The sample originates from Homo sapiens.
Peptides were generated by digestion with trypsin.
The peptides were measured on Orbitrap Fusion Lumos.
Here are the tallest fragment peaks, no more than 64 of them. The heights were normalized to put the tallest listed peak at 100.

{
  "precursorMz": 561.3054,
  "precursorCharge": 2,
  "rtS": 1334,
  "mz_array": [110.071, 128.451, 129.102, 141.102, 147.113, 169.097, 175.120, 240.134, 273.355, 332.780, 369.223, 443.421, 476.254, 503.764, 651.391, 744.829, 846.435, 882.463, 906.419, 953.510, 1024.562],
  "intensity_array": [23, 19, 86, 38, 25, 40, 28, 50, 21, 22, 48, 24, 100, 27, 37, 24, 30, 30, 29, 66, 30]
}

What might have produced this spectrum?
PAAGSSPGKPPR
Reliability: 0.99

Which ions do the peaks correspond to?
141.102 a2; 169.097 b2; 175.120 y1; 240.134 b3; 369.223 y3; 651.391 y6; 882.463 y9; 953.510 y10; 1024.562 y11

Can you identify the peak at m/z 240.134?
m/z 240.134 is labelled b3, which refers to the first 3 residues (PAA), charge 1+.